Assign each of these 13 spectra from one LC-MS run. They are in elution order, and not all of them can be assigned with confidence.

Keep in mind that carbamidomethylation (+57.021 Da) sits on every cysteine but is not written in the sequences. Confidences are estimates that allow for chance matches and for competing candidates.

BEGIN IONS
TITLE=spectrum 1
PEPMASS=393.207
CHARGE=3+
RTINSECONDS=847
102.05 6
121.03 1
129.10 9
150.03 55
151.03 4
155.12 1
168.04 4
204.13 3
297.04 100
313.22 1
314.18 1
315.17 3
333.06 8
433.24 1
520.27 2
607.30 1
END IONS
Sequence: KLAEESSTQGK
Estimated probability: 90%
Calculated monoisotopic mass: 1176.5986 Da
Bonds covered: 5 of 10
Observed mass: 1176.599 Da
Order taken from the database: K1-A3, T8-Q9, G10-K11
Annotated peaks:
* 102.05 = immonium E
* 129.10 = y1-H2O
* 204.13 = y2
* 313.22 = b3
* 314.18 = y3-H2O
* 315.17 = y3-NH3
* 433.24 = y4
* 520.27 = y5
* 607.30 = y6

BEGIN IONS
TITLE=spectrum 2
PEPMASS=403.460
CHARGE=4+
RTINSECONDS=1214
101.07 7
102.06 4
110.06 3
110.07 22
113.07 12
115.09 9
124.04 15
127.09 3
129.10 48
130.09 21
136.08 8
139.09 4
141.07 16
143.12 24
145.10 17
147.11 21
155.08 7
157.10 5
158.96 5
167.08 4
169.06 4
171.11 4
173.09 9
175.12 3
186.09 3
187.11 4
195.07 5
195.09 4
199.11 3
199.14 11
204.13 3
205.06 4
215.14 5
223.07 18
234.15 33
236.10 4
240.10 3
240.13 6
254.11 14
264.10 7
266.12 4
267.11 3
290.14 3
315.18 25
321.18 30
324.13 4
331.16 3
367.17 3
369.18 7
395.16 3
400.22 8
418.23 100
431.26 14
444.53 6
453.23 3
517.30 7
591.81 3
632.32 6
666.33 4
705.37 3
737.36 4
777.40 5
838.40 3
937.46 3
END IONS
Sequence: NAATAGHEKVDVPSSK
Estimated probability: 99%
Calculated monoisotopic mass: 1609.8060 Da
Bonds covered: 8 of 15
Protein: Small ribosomal subunit protein uS8 (rpsH, A0A0B7GXN3)
Observed mass: 1609.811 Da
Order taken from the database: N1-A2, A3-A5, G6-V10
Annotated peaks:
* 102.06 = immonium E
* 110.07 = immonium H
* 129.10 = y1-H2O
* 130.09 = y1-NH3
* 147.11 = y1
* 169.06 = b2-NH3
* 186.09 = b2
* 234.15 = y2
* 240.10 = b3-NH3
* 266.12 = internal AGH
* 321.18 = y3
* 324.13 = internal GHE
* 367.17 = internal TAGH
* 400.22 = y4-H2O
* 418.23 = y4
* 517.30 = y5
* 591.81 = y11^2+
* 632.32 = y6

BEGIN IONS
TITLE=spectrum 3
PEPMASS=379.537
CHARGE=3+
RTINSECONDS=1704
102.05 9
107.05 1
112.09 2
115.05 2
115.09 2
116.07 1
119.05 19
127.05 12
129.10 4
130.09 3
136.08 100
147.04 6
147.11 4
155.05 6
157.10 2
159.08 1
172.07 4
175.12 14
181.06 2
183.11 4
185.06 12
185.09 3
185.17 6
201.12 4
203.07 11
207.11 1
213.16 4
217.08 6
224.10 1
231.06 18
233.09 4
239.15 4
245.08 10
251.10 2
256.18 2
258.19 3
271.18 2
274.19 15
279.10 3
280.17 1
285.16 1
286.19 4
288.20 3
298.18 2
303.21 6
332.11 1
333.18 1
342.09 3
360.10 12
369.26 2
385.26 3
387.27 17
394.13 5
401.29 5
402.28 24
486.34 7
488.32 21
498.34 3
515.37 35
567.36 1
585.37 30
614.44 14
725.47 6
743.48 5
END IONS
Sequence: YDDEVIVRK
Estimated probability: 99%
Calculated monoisotopic mass: 1135.5873 Da
Bonds covered: 7 of 8
Protein: Large ribosomal subunit protein uL6 (rplF, A0A0B7H039)
Observed mass: 1135.589 Da
Order taken from the database: Y1-D2
Annotated peaks:
* 102.05 = immonium E
* 112.09 = immonium R-NH3
* 129.10 = y1-H2O
* 130.09 = y1-NH3
* 136.08 = immonium Y
* 147.11 = y1
* 185.17 = internal VI-CO
* 203.07 = internal DD-CO
* 213.16 = internal VI
* 217.08 = internal DE-CO
* 231.06 = internal DD
* 245.08 = internal DE
* 251.10 = a2
* 256.18 = internal VR
* 258.19 = y4^2+
* 279.10 = b2
* 286.19 = y2-NH3
* 303.21 = y2
* 342.09 = internal DDE-H2O
* 360.10 = internal DDE
* 369.26 = internal IVR
* 385.26 = y3-NH3
* 394.13 = b3
* 402.28 = y3
* 498.34 = y4-NH3
* 515.37 = y4
* 614.44 = y5
* 725.47 = y6-H2O
* 743.48 = y6

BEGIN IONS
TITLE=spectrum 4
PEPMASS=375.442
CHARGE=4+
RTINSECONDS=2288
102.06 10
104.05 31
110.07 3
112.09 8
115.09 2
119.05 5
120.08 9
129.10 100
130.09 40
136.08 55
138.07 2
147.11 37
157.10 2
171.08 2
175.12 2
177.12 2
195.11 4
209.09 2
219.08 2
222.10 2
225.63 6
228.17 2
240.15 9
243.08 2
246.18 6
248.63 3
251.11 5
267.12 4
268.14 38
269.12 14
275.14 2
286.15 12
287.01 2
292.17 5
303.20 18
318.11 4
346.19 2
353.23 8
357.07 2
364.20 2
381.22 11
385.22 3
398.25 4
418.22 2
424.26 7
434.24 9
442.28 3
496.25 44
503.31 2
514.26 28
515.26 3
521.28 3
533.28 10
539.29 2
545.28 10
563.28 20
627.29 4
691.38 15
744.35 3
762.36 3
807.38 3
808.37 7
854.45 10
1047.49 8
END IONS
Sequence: ERLDMYKEMGVK
Estimated probability: 99%
Calculated monoisotopic mass: 1497.7320 Da
Bonds covered: 9 of 11
Protein: 4-phosphoerythronate dehydrogenase (pdxB, A0A0B7GX89)
Observed mass: 1497.739 Da
Order taken from the database: E1-R2, L3-D4
Annotated peaks:
* 102.06 = a1
* 104.05 = immonium M
* 112.09 = immonium R-NH3
* 129.10 = y1-H2O
* 130.09 = y1-NH3
* 136.08 = immonium Y
* 147.11 = y1
* 157.10 = internal GV
* 228.17 = y2-H2O
* 246.18 = y2
* 248.63 = b4-H2O^2+
* 268.14 = b2-H2O
* 269.12 = b2-NH3
* 286.15 = b2
* 292.17 = internal YK
* 303.20 = y3
* 318.11 = internal EMG
* 346.19 = y6^2+
* 381.22 = b3-H2O
* 385.22 = internal RLD
* 434.24 = y4
* 496.25 = b4-H2O
* 514.26 = b4
* 545.28 = y5-H2O
* 563.28 = y5
* 627.29 = b10^2+
* 691.38 = y6
* 808.37 = b6
* 854.45 = y7
* 1047.49 = b8-H2O

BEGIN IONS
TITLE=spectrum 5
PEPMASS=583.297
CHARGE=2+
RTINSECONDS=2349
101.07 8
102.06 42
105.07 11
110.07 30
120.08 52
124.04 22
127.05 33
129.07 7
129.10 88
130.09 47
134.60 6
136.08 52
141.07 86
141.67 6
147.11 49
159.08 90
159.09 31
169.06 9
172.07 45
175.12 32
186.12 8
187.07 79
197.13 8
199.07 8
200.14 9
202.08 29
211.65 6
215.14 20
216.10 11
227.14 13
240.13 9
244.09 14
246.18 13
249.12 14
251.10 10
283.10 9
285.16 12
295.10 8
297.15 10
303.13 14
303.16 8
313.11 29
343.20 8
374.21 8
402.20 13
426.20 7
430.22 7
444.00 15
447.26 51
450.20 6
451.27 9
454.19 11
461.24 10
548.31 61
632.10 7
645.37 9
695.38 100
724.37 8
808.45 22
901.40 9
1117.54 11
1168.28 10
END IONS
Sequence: GEGNLFTSNVK
Estimated probability: 99%
Calculated monoisotopic mass: 1164.5775 Da
Bonds covered: 8 of 10
Protein: Elongation factor G (fusA, A0A0B7GWM9)
Observed mass: 1164.579 Da
Order taken from the database: G1-E2, S8-N9
Annotated peaks:
* 102.06 = immonium E
* 120.08 = immonium F
* 129.10 = y1-H2O
* 130.09 = y1-NH3
* 147.11 = y1
* 159.08 = a2
* 169.06 = b2-H2O
* 172.07 = internal GN
* 187.07 = b2
* 202.08 = internal SN
* 216.10 = a3
* 244.09 = b3
* 246.18 = y2
* 249.12 = internal FT
* 285.16 = internal GNL
* 303.13 = internal TSN
* 343.20 = y3-NH3
* 402.20 = internal TSNV
* 430.22 = y4-NH3
* 447.26 = y4
* 450.20 = internal FTSN
* 454.19 = b5-NH3
* 548.31 = y5
* 695.38 = y6
* 808.45 = y7

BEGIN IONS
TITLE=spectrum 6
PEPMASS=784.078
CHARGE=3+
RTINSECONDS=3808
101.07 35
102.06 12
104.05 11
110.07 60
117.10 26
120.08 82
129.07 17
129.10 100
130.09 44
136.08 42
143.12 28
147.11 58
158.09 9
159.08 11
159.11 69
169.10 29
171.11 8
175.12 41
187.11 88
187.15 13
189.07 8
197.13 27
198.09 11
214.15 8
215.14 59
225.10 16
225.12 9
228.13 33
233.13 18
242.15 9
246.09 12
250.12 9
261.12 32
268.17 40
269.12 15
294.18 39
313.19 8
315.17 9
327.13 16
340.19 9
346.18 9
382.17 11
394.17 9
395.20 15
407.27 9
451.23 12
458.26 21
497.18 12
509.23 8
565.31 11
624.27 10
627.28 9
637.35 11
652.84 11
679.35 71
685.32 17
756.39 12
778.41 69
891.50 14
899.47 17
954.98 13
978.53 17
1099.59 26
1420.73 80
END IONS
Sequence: VSVQGTGMGLPSHSIYVTELFK
Estimated probability: 90%
Calculated monoisotopic mass: 2349.2039 Da
Bonds covered: 8 of 21
Protein: Uridine phosphorylase (deoD, A0A0B7GV64)
Observed mass: 2349.212 Da
Order taken from the database: V1-S2, V3-L10, P11-H13, S14-I15, Y16-V17, T18-E19
Annotated peaks:
* 101.07 = immonium Q
* 102.06 = immonium E
* 104.05 = immonium M
* 110.07 = immonium H
* 120.08 = immonium F
* 129.10 = y1-H2O
* 130.09 = y1-NH3
* 136.08 = immonium Y
* 143.12 = internal GL-CO
* 147.11 = y1
* 159.08 = internal GT
* 159.11 = a2
* 169.10 = b2-H2O
* 171.11 = internal GL
* 187.11 = b2
* 189.07 = internal GM
* 225.10 = internal SH
* 228.13 = internal VQ
* 246.09 = internal GMG
* 268.17 = b3-H2O
* 294.18 = y2
* 315.17 = internal SVQ
* 407.27 = y3
* 637.35 = y5
* 685.32 = internal PSHSIY
* 778.41 = precursor-NH3^3+
* 899.47 = y7
* 1099.59 = y9
* 1420.73 = y12
Apparently also in the isolation window: KTDIPYFTDCESLVNGLGYR (3+, m/z 783.38): y1 175.12, y3 395.20, b4 458.26, y5 565.31, y6 679.35, y8 891.50, y9 978.53

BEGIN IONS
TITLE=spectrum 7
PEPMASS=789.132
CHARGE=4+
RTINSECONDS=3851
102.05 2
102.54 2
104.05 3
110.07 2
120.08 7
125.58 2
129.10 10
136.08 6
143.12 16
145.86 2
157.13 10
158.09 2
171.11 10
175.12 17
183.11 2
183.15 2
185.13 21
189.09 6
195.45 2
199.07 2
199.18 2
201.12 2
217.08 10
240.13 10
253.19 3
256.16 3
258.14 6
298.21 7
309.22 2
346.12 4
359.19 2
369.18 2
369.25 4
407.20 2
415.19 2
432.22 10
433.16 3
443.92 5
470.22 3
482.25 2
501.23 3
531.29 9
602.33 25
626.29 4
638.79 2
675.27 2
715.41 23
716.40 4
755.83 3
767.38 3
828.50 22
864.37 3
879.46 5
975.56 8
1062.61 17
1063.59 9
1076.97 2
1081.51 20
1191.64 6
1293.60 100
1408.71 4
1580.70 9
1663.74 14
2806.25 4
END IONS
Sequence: LAIALAEKEGADMLM[Oxidation]ATDPDSDRFACAVR
Estimated probability: 85%
Other possibilities: LAIALAEKEGADM[Oxidation]LMATDPDSDRFACAVR (prob. 5%)
The site of the modification is ambiguous.
Calculated monoisotopic mass: 3152.4941 Da
Bonds covered: 10 of 28
Protein: Phospho-sugar mutase (pgcA, A0A0B7H150)
Observed mass: 3152.499 Da
Order taken from the database: L1-A2, L5-L14, A16-T17, P19-D20, S21-D22, R23-V28
Annotated peaks, taking the likeliest candidate:
* 102.05 = immonium E
* 104.05 = immonium M
* 120.08 = immonium F
* 157.13 = a2
* 158.09 = y1-NH3
* 175.12 = y1
* 185.13 = b2
* 189.09 = internal TD-CO
* 199.07 = internal TD-H2O
* 217.08 = internal TD
* 256.16 = internal AIA
* 298.21 = b3
* 369.25 = b4
* 470.22 = y12^3+
* 638.79 = y11-NH3^2+
* 864.37 = y15^2+
* 879.46 = y7
* 1081.51 = y9
* 1293.60 = y11
* 1580.70 = y14
* 1663.74 = y15-CH4SO
Apparently also in the isolation window: GLSEESFLLAVQER (2+, m/z 789.42): b2 171.11, b3 258.14, y3 432.22, y4 531.29, y5 602.33, y6 715.41, y7 828.50, y8 975.56, y10 1191.64

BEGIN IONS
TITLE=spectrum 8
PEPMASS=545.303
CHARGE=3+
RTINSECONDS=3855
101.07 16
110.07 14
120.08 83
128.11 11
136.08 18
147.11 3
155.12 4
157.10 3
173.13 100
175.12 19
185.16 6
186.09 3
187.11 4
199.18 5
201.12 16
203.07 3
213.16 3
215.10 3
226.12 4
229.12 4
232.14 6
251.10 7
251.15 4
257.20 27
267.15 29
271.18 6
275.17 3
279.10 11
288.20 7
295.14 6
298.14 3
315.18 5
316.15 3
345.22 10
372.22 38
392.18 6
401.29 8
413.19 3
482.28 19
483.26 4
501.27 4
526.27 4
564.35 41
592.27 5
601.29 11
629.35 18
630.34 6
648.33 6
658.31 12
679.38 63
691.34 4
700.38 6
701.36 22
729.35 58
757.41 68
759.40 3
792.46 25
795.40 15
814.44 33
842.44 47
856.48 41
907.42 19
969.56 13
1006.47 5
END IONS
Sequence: TVREDGALIDYLLR
Estimated probability: 99%
Calculated monoisotopic mass: 1632.8835 Da
Bonds covered: 10 of 13
Protein: Flavin-dependent thymidylate synthase (thyX, A0AAE6IWR5)
Observed mass: 1632.887 Da
Order taken from the database: T1-V2, R3-D5
Annotated peaks:
* 136.08 = immonium Y
* 173.13 = a2
* 175.12 = y1
* 201.12 = b2
* 229.12 = internal ID
* 251.10 = internal DY-CO
* 271.18 = y2-NH3
* 279.10 = internal DY
* 288.20 = y2
* 392.18 = internal IDY
* 401.29 = y3
* 564.35 = y4
* 601.29 = b5
* 630.34 = y11-H2O^2+
* 658.31 = b6
* 679.38 = y5
* 701.36 = a7
* 729.35 = b7
* 792.46 = y6
* 814.44 = a8
* 842.44 = b8
Apparently also in the isolation window: TVDSLKGQYDVLVGAFHLGR (4+, m/z 544.55): y2 232.14, b3 316.15, y3 345.22, y4 482.28, y5 629.35, y6 700.38, y7 757.41, y8 856.48, y9 969.56

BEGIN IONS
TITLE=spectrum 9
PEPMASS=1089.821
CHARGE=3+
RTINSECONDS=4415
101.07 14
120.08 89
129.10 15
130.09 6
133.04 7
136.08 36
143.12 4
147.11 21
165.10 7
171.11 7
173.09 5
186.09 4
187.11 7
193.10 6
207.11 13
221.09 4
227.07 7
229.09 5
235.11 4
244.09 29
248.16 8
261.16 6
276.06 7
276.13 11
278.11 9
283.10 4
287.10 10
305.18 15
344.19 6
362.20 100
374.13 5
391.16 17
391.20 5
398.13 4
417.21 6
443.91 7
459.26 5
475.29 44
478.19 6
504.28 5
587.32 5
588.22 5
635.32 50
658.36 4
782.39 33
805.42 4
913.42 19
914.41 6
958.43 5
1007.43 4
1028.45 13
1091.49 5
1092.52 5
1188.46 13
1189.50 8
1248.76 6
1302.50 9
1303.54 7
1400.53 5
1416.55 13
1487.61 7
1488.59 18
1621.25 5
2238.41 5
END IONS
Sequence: LGYGLTAEGNDLSFQDVANNCDMFCIGGTK
Estimated probability: 99%
Calculated monoisotopic mass: 3266.4318 Da
Bonds covered: 16 of 29
Protein: Aminotransferase class V-fold PLP-dependent enzyme (FUT82_07715, A0A0B7GV82)
Observed mass: 3266.441 Da
Order taken from the database: L1-G2, Y3-G4, T6-E8, G9-D11, L12-V17, N19-C21
Annotated peaks:
* 101.07 = immonium Q
* 120.08 = immonium F
* 129.10 = y1-H2O
* 130.09 = y1-NH3
* 133.04 = immonium C(cam)
* 136.08 = immonium Y
* 143.12 = a2
* 147.11 = y1
* 171.11 = b2
* 173.09 = y4-NH3^2+
* 186.09 = internal AN
* 193.10 = internal GY-CO
* 207.11 = internal SF-CO
* 221.09 = internal GY
* 229.09 = internal NN
* 235.11 = internal SF
* 244.09 = internal QD
* 248.16 = y2
* 276.06 = internal CD
* 276.13 = internal FQ
* 278.11 = internal GYG
* 287.10 = internal GND
* 305.18 = y3
* 344.19 = y4-H2O
* 362.20 = y4
* 391.16 = internal FQD
* 391.20 = b4
* 475.29 = y5
* 478.19 = internal SFQD
* 504.28 = b5
* 587.32 = b6-H2O
* 635.32 = y6
* 658.36 = b7-H2O
* 782.39 = y7
* 805.42 = b8
* 913.42 = y8
* 1028.45 = y9
* 1091.49 = b11
* 1416.55 = y12
* 1487.61 = y13

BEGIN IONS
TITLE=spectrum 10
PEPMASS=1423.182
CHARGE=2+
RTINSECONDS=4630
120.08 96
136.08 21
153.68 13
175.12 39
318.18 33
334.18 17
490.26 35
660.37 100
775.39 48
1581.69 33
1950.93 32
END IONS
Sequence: GLFLDSVYLQQNSFDEVDDAVSVER
Estimated probability: 90%
Calculated monoisotopic mass: 2844.3454 Da
Bonds covered: 7 of 24
Protein: V-type ATP synthase alpha chain (atpA, A0A0B7GVM1)
Observed mass: 2844.349 Da
Order taken from the database: G1-F3, L4-Y8, L9-Q11, N12-D18, A20-V21, S22-E24
Annotated peaks:
* 120.08 = immonium F
* 136.08 = immonium Y
* 175.12 = y1
* 318.18 = b3
* 490.26 = y4
* 660.37 = y6
* 775.39 = y7
* 1581.69 = y14
* 1950.93 = y17

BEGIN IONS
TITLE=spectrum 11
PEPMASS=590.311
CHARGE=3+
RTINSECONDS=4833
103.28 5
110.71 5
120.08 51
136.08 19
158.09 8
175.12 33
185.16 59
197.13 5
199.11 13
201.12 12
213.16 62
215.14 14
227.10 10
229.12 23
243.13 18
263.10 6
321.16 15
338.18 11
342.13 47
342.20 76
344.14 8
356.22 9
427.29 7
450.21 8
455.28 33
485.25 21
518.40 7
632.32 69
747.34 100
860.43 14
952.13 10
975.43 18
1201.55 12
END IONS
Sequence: LVELIPEDIDFFYR
Estimated probability: 99%
Calculated monoisotopic mass: 1767.9083 Da
Bonds covered: 10 of 13
Protein: Transcription elongation factor GreA (greA, A0A0B7GV08)
Observed mass: 1767.911 Da
Order taken from the database: L1-V2, P6-D8
Annotated peaks:
* 120.08 = immonium F
* 136.08 = immonium Y
* 158.09 = y1-NH3
* 175.12 = y1
* 185.16 = a2
* 199.11 = internal PE-CO
* 201.12 = internal VE-CO
* 213.16 = b2
* 227.10 = internal PE
* 229.12 = internal VE
* 243.13 = y3^2+
* 263.10 = internal DF
* 321.16 = y2-NH3
* 338.18 = y2
* 342.13 = internal PED
* 342.20 = b3
* 344.14 = internal DID
* 356.22 = internal ELI
* 427.29 = a4
* 455.28 = b4
* 485.25 = y3
* 632.32 = y4
* 747.34 = y5
* 860.43 = y6
* 1201.55 = y9

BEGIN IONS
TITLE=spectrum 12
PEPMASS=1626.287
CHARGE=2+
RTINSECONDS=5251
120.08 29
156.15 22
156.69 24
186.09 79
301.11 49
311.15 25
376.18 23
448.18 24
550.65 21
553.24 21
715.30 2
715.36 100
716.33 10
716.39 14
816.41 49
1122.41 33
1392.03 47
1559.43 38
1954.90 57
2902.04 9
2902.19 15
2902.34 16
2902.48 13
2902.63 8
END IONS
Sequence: NADFIAVGEDIANTAFTNELTEVTPELNDK
Estimated probability: 60%
Observed mass: 3250.559 Da
Annotated peaks:
* 120.08 = immonium F
* 186.09 = b2
* 301.11 = b3
* 376.18 = y3
* 448.18 = b4
* 715.36 = y6
* 816.41 = y7

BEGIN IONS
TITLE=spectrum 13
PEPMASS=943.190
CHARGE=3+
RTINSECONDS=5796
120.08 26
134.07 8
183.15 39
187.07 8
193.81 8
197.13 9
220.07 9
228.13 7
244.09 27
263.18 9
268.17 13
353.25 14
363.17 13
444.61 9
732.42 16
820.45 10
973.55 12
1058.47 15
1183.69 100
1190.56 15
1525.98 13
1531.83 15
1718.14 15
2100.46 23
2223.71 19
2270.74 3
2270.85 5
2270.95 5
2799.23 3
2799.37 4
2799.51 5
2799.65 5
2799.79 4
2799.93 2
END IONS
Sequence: DAGFLTDGDLAILTAGIPIGLAGSTNILK
Estimated probability: 60%
Observed mass: 2826.548 Da
Annotated peaks:
* 120.08 = immonium F
* 187.07 = b2
* 228.13 = internal NI
* 244.09 = b3
* 268.17 = internal GIP
* 732.42 = y7
* 973.55 = y10
* 1058.47 = b11-H2O
* 1183.69 = y12

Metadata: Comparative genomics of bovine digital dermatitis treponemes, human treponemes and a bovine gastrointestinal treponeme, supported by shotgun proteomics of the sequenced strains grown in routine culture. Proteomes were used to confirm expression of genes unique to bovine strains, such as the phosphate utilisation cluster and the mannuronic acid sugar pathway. Conditions of this sample: material: cell pellet. Proteins were proteolysed with trypsin. Instrument: Q Exactive.